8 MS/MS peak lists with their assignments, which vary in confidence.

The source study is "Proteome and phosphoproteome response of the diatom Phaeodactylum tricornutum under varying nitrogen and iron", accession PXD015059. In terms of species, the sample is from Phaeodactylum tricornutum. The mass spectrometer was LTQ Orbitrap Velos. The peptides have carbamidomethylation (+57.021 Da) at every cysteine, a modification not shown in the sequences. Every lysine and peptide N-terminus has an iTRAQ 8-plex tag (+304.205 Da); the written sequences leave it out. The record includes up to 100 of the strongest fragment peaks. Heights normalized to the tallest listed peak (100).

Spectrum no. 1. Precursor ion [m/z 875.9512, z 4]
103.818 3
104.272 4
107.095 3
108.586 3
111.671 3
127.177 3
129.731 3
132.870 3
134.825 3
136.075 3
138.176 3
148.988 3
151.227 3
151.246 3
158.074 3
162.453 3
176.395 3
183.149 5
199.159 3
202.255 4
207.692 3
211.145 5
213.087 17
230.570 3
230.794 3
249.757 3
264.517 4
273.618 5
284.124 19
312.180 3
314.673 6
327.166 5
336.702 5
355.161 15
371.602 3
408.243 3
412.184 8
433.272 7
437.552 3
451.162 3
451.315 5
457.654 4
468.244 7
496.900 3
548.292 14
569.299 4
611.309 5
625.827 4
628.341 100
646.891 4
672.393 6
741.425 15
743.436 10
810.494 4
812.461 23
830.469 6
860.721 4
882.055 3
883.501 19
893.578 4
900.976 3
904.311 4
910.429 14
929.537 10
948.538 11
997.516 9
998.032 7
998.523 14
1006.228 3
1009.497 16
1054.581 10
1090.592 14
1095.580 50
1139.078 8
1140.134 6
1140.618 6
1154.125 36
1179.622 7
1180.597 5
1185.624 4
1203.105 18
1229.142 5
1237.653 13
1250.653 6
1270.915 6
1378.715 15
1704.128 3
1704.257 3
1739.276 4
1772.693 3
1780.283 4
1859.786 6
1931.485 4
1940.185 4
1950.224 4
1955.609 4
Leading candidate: no peptide assigned

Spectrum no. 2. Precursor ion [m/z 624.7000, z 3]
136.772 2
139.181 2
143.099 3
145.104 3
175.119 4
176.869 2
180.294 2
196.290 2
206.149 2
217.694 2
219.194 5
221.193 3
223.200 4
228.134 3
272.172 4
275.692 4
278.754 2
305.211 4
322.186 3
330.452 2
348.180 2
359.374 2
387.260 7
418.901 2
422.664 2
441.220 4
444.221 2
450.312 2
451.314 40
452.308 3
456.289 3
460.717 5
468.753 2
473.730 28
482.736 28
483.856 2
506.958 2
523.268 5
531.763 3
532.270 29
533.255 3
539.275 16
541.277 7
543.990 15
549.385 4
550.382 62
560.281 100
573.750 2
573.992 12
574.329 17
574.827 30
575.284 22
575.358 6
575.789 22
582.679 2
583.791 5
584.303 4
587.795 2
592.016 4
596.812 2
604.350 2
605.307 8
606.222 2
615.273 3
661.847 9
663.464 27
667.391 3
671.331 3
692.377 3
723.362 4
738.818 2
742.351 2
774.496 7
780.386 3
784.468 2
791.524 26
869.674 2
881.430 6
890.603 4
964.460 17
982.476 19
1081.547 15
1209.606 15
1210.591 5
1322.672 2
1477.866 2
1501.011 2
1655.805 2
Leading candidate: SM[+15.9949]PSGTTVQIVK
Match confidence: 0.90
Not ruled out: none close
Mods: oxidation on M2
Elemental formula: C67[13C]14H142N20[15N]2O25S
Error: +7.2 ppm
Backbone bonds with an ion: 9 of 11
Ion assignments:
451.314  y1
550.382  y2
275.692  y2++
663.464  y3
791.524  y4
890.603  y5
575.358  y8++
667.391  y10++
539.275  b2
723.362  b4
780.386  b5
881.430  b6
982.476  b7
1081.547  b8
1209.606  b9
1322.672  b10
774.496  y4-NH3
964.460  b7-H2O
305.211  cleaved tag
1210.591  b9 M+1

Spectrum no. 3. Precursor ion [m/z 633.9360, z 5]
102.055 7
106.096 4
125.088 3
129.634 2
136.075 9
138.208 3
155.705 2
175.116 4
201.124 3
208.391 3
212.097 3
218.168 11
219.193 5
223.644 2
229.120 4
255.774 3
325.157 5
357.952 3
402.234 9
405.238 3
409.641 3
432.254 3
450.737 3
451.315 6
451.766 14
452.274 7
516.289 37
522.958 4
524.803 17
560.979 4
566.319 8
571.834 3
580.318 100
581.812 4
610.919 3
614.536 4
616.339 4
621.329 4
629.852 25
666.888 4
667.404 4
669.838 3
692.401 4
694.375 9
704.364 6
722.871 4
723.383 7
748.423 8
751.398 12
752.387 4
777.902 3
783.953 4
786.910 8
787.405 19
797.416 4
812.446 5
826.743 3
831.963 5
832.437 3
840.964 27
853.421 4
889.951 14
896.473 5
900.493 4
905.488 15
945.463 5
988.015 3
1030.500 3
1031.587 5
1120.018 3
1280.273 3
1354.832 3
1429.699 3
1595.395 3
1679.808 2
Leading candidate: RLNDVEQVEGGAYKLT[+79.9663]GNTGSLR
Match confidence: 0.95
Not ruled out: none close
Mods: phosphorylation on T16
Elemental formula: C118[13C]14H222N39[15N]2O46P
Error: -0.1 ppm
Backbone bonds with an ion: 14 of 22
Ion assignments:
175.116  y1
432.254  y4
704.364  y7
797.416  y11++
889.951  y14++
826.743  y20+++
402.234  b4++
451.766  b5++
1031.587  b6
516.289  b6++
580.318  b7++
629.852  b8++
694.375  b9++
722.871  b10++
751.398  b11++
786.910  b12++
723.383  b14+++
787.405  y8-H3PO4
900.493  y9-H3PO4
450.737  y9-H3PO4++
666.888  y10-H3PO4++
748.423  y11-H3PO4++
783.953  y12-H3PO4++
812.446  y13-H3PO4++
840.964  y14-H3PO4++
905.488  y15-H3PO4++
945.463  y15-H2O++
621.329  b8-NH3++
777.902  b12-H2O++
201.124  int(SL)
229.120  int(VE)
667.404  int(AYK)
102.055  Imm-E
136.075  Imm-Y
452.274  b5++ M+1

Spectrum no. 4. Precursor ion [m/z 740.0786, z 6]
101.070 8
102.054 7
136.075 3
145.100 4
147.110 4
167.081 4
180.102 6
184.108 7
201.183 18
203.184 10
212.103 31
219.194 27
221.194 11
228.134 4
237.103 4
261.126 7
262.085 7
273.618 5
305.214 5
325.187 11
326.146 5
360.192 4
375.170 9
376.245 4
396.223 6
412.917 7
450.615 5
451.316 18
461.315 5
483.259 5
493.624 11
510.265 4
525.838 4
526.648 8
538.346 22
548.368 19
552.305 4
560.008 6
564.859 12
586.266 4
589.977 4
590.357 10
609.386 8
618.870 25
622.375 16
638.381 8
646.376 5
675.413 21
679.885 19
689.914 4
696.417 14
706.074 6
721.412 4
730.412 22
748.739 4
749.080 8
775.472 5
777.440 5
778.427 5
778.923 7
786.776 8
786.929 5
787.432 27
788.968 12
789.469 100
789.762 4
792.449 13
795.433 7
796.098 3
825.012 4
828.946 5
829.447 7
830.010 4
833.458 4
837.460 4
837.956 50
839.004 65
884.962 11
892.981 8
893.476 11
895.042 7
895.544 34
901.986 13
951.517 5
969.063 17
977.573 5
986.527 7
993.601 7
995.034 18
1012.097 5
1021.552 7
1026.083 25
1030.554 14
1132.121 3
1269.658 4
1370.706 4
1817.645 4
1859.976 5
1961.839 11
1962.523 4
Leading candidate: ALKEEGLEVVLM[+15.9949]NPNIASVQTNTDDKSASK picked at isotope +1
Match confidence: 0.65
Not ruled out: ALKEEGLEVVLM[+15.9949]NPN[+0.9840]IASVQTNTDDKSASK (prob. 0.30)
Ion assignments under the best match:
451.316  y1
538.346  y2
609.386  y3
696.417  y4
564.859  y5++
622.375  y6++
679.885  y7++
730.412  y8++
787.432  y9++
837.956  y10++
901.986  y11++
951.517  y12++
995.034  y13++
1030.554  y14++
795.433  y17+++
376.245  b1
461.315  b3++
525.838  b4++
590.357  b5++
618.870  b6++
675.413  b7++
789.469  b9++
839.004  b10++
895.544  b11++
969.063  b12++
1026.083  b13++
721.412  y8-H2O++
778.427  y9-H2O++
778.923  y9-NH3++
828.946  y10-H2O++
829.447  y10-NH3++
892.981  y11-H2O++
893.476  y11-NH3++
986.527  y13-NH3++
1021.552  y14-H2O++
1370.706  y20-H2O++
184.108  int(NP-CO)
212.103  int(NP)
228.134  int(NI)
261.126  int(LM[+15.9949])
262.085  int(M[+15.9949]N)
325.187  int(PNI)
326.146  int(NPN)
360.192  int(VLM[+15.9949])
375.170  int(LM[+15.9949]N)
396.223  int(PNIA)
483.259  int(PNIAS)
101.070  Imm-Q
102.054  Imm-E
305.214  cleaved tag

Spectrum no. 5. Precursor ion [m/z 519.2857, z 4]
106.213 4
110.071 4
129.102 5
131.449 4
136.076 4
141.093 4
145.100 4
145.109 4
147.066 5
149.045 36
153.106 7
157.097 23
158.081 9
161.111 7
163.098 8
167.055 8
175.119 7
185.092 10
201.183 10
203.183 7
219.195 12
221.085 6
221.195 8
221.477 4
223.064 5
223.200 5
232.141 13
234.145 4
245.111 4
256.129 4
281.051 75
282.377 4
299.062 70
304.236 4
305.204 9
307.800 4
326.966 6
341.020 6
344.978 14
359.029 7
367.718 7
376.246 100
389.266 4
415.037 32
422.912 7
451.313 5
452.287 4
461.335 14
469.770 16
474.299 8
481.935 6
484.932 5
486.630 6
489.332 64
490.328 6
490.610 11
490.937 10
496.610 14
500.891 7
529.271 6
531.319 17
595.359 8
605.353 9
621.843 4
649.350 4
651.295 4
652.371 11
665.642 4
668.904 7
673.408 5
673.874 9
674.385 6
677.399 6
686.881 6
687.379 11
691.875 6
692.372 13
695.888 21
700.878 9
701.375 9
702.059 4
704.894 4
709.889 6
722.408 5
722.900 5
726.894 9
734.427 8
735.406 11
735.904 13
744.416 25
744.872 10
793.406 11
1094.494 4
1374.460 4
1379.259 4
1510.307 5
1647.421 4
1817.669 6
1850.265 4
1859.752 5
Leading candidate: ALPSNQNTS[+79.9663]KIGR
Match confidence: 0.55
Not ruled out: ALPSNQNT[+79.9663]SKIGR (prob. 0.45)
Ion assignments under the best match:
175.119  y1
232.141  y2
389.266  y4++
701.375  y9++
744.872  y10++
793.406  y11++
529.271  y11+++
376.246  b1
489.332  b2
673.408  b4
474.299  y6-H3PO4++
531.319  y7-H3PO4++
595.359  y8-H3PO4++
652.371  y9-H3PO4++
692.372  y9-H2O++
695.888  y10-H3PO4++
744.416  y11-H3PO4++
461.335  a2
490.328  b2 M+1

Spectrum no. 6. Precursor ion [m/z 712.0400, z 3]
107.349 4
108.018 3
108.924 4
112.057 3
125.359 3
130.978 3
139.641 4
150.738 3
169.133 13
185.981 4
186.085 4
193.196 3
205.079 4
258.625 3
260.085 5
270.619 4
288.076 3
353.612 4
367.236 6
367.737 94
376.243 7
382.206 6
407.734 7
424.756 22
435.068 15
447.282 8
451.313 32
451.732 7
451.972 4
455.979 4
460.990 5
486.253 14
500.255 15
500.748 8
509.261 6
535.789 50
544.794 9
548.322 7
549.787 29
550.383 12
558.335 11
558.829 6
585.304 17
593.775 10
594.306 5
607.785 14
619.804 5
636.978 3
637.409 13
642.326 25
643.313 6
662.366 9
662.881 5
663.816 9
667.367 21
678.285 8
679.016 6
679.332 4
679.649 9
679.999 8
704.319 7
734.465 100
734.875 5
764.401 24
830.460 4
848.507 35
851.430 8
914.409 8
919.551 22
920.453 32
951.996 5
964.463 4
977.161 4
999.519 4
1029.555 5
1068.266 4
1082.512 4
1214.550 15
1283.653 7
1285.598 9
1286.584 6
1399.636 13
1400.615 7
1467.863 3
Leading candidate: AATSESS[+79.9663]PVANPSVK picked at isotope +1
Match confidence: 0.95
Not ruled out: none close
Mods: phosphorylation on S7
Elemental formula: C74[13C]14H150N23[15N]2O33P
Backbone bonds with an ion: 12 of 14
Ion assignments:
451.313  y1
550.383  y2
637.409  y3
734.465  y4
367.737  y4++
848.507  y5
424.756  y5++
919.551  y6
558.335  y8++
376.243  b1
447.282  b2
548.322  b3
764.401  b5
851.430  b6
1214.550  b9
1285.598  b10
1399.636  b11
920.453  b7-H3PO4
186.085  int(AN)
382.206  int(PVAN)
558.829  y8++ M+1
1286.584  b10 M+1

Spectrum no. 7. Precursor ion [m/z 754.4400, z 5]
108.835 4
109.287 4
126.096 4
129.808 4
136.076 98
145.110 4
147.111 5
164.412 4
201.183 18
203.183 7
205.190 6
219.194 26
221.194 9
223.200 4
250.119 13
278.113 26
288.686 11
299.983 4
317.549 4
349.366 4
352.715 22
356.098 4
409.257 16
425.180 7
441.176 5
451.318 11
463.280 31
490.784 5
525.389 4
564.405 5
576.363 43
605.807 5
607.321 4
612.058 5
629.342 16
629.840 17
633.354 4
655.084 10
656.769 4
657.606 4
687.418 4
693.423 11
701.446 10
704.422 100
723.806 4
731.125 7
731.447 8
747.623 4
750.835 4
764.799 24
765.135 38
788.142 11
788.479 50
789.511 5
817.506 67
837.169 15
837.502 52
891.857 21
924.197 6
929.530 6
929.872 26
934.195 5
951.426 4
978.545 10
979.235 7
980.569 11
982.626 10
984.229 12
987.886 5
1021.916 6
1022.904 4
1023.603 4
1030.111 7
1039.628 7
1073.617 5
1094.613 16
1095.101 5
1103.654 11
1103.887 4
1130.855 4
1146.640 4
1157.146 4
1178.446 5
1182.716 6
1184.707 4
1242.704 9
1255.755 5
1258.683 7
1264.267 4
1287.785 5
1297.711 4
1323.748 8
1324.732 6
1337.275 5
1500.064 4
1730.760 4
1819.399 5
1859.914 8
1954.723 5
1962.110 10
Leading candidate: TGIQIYNYFATLDEKYEILKK picked at isotope +1
Match confidence: 0.99
Not ruled out: none close
Mods: only the fixed ones
Elemental formula: C148[13C]28H280N38[15N]4O47
Backbone bonds with an ion: 14 of 20
Ion assignments:
451.318  y1
701.446  y6++
655.084  y8+++
1039.628  y9++
693.423  y9+++
731.125  y10+++
764.799  y11+++
788.479  y12+++
1255.755  y13++
837.502  y13+++
1337.275  y14++
891.857  y14+++
929.872  y15+++
984.229  y16+++
1021.916  y17+++
463.280  b2
576.363  b3
704.422  b4
817.506  b5
980.569  b6
1094.613  b7
789.511  a5
750.835  p-NH3^5
250.119  int(YN-CO)
278.113  int(YN)
425.180  int(NYF)
441.176  int(YNY)
136.076  Imm-Y
765.135  y11+++ M+1

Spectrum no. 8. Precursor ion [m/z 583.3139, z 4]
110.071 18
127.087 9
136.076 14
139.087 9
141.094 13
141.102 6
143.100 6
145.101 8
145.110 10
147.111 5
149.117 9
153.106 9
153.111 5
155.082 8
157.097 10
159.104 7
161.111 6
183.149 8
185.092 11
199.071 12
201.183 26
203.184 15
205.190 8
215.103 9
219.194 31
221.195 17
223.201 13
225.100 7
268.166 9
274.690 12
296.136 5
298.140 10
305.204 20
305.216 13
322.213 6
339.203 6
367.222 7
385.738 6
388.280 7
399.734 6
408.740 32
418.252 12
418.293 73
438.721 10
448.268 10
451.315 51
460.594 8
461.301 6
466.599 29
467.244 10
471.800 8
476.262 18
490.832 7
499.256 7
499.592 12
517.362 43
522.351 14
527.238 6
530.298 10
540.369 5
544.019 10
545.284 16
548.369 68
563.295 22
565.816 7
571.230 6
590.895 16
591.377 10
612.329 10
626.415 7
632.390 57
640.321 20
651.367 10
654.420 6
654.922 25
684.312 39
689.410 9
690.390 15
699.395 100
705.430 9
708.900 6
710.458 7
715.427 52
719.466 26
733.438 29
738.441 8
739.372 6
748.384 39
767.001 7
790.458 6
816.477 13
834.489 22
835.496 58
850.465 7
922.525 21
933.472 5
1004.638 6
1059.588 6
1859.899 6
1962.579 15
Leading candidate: IVDTTPGLAHSPFS[+79.9663]AK picked at isotope +1
Match confidence: 0.99
Not ruled out: none close
Mods: phosphorylation on S14
Elemental formula: C88[13C]14H166N25[15N]2O32P
Backbone bonds with an ion: 8 of 15
Ion assignments:
451.315  y1
522.351  y2
933.472  y5
467.244  y5++
748.384  y11++
499.256  y11+++
418.293  b1
517.362  b2
632.390  b3
733.438  b4
834.489  b5
591.377  y3-H3PO4
738.441  y4-H3PO4
835.496  y5-H3PO4
418.252  y5-H3PO4++
922.525  y6-H3PO4
1059.588  y7-H3PO4
530.298  y7-H3PO4++
565.816  y8-H3PO4++
699.395  y11-H3PO4++
739.372  y11-H2O++
715.427  b4-H2O
816.477  b5-H2O
127.087  int(PG-CO)
155.082  int(PG)
157.097  int(SP-CO)
185.092  int(SP)
215.103  int(VD)
225.100  int(HS)
268.166  int(PGL)
296.136  int(AHS)
339.203  int(PGLA)
476.262  int(PGLAH)
563.295  int(PGLAHS)
110.071  Imm-H
305.216  cleaved tag
499.592  y11+++ M+1